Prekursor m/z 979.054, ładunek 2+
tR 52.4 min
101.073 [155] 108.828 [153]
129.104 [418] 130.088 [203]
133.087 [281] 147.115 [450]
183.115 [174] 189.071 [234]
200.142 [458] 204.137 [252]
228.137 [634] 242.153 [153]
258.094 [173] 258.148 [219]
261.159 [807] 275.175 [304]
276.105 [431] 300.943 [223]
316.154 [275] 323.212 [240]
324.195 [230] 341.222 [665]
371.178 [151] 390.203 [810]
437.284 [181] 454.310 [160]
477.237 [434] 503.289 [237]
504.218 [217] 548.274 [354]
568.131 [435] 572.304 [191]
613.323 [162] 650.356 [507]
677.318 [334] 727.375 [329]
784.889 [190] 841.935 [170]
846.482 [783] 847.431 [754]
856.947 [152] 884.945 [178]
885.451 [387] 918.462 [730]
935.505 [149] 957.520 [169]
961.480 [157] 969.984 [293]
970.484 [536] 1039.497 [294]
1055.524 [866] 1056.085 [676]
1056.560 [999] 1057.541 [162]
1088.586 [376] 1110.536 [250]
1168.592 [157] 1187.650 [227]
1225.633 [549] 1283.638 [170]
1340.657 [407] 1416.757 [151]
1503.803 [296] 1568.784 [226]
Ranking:
#1 QVLLSTQVNQPVFIDQK (confidence 0.99)
Modified residues: none
Chemical formula: C88H145N23O27
Monoisotopic mass: 1956.0680 Da
Backbone bonds with an ion: 12 of 16
Neutral mass: 1956.093 Da
What each peak is: 390.203 -> y3; 846.482 -> y7; 341.222 -> b3; 228.137 -> b2; 650.356 -> y5; 200.142 -> a2; 147.115 -> y1; 129.104 -> y1-18; 1088.586 -> y9; 275.175 -> y2; 1503.803 -> y13; 323.212 -> b3-18; 503.289 -> y4; 324.195 -> b3-17; 1187.650 -> y10; 258.148 -> y2-17; 130.088 -> y1-17; 437.284 -> b4-17; 957.520 -> y8-17; 454.310 -> b4; 101.073 -> a1; 1416.757 -> y12
Likely also present: GMSLDLDGLHAGIEASEGGK [z=2] - 189.071 -> b2; 204.137 -> y2; 261.159 -> y3; 276.105 -> b3; 477.237 -> y5; 504.218 -> b5; 548.274 -> y6; 677.318 -> y7; 847.431 -> y9; 918.462 -> y10; 1039.497 -> b10; 1055.524 -> y11; 1110.536 -> b11; 1225.633 -> y13; 1340.657 -> y14; 1568.784 -> y16

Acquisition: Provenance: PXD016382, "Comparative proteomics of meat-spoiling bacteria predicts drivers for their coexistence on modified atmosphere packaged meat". Sample details: material: bacterial cells; medium: meat simulation medium; time: exponential growth phase. Proteins were subjected to digestion with trypsin. MS2 spectra: HCD, acquired on Q Exactive HF-X.